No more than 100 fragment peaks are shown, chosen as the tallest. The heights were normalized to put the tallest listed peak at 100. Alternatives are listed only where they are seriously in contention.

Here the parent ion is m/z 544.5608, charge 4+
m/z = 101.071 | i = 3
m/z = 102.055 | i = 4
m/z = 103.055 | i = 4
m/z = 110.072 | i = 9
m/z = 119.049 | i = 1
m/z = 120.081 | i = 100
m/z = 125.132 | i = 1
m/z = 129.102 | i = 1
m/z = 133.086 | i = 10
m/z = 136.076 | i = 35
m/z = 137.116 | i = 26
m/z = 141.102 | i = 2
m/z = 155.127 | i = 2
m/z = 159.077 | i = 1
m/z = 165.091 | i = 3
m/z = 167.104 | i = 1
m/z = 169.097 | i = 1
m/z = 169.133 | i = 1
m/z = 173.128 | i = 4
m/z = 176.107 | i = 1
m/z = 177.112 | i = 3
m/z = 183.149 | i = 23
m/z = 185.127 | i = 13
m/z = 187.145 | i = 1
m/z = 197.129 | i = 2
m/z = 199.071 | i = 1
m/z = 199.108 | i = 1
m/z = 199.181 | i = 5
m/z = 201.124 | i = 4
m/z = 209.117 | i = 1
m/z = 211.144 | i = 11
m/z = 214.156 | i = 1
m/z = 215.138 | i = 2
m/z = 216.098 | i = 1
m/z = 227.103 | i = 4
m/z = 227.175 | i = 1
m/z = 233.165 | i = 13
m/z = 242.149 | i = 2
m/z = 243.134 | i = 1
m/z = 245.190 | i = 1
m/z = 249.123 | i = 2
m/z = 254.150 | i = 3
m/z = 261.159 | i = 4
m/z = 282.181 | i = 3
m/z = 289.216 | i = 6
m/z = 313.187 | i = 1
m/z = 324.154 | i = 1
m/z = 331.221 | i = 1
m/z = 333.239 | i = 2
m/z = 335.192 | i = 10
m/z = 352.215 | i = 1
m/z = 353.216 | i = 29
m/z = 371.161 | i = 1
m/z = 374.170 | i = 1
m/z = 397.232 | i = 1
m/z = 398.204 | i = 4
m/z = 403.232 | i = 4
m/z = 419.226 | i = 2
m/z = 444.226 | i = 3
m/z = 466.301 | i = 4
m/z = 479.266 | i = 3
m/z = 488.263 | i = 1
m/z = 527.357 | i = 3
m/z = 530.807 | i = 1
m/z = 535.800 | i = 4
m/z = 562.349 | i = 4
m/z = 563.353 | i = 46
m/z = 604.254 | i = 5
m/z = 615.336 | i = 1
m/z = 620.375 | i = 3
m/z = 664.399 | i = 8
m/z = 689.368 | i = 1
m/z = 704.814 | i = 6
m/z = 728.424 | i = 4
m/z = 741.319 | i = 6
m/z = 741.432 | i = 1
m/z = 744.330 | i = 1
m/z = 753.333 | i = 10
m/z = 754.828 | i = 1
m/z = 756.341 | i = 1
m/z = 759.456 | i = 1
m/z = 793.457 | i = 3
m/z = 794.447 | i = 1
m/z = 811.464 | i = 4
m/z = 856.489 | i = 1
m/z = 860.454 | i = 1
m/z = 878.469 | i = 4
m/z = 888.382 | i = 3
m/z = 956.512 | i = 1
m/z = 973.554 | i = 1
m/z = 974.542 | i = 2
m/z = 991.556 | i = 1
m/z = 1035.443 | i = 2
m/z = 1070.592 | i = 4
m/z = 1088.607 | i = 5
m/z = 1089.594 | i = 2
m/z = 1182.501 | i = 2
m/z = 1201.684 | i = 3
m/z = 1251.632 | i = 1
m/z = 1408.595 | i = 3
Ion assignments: imm E = 102.06 | imm F = 120.08 | imm Y = 136.08 | internal PA-CO = 141.10 | internal PA = 169.10 | internal SL-CO = 173.13 | y(3)++ = 177.11 | a(2)+ = 183.15 | y(1)+ = 185.13 | internal TP = 199.11 | internal SL = 201.12 | b(2)+ = 211.14 | internal LE-CO = 215.14 | internal LE = 243.13 | internal FT = 249.12 | y(5)++ = 282.18 | internal PPK[Label:13C(6)15N(2)] = 331.22 | internal PK[Label:13C(6)15N(2)]V = 333.24 | y(3)+ = 353.22 | y(7)-H2O++ = 397.23 | y(4)+ = 466.30 | b(10)-H2O++ = 535.80 | y(5)+ = 563.35 | y(6)+ = 664.40 | b(7)-H2O+ = 741.43 | b(7)+ = 759.46 | y(7)-H2O+ = 793.46 | y(7)-NH3+ = 794.45 | y(7)+ = 811.46 | y(8)+ = 974.54 | b(10)-H2O+ = 1070.59 | b(10)+ = 1088.61 | b(11)+ = 1201.68
Peptide candidates:
1. LPPK[Label:13C(6)15N(2)]VESLESLYFTPIPAR[Label:13C(6)15N(4)]	very high
PTMs: a heavy SILAC label on K4 and a heavy SILAC label on R19
Formula: C90[13C]12H161N17[15N]6O28
Calculated monoisotopic mass: 2174.2106 Da
Error: +1.6 ppm
Explained intensity: 60%
Bond coverage: 10 of 18
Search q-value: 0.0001
From protein: Nuclear mitotic apparatus protein 1 (NUMA1, Q14980)
Protein positions: 1763-1781
Measured neutral mass: 2174.214 Da
Stretches of unproven order: L1-P2, P3-S7, L8-S10, P17-A18

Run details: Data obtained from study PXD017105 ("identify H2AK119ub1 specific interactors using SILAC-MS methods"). Species sampled: Homo sapiens. Experimental condition: strain: HEK293T; material: nuclear extract pull-down; extract: mononucleosome pull-down, in-gel digest; bait: H2AK119ub1 mononucleosome and unmodified H2A mononucleosome mixed. Proteins were cut into peptides with trypsin. Precursors were fragmented using HCD; instrument: Q Exactive.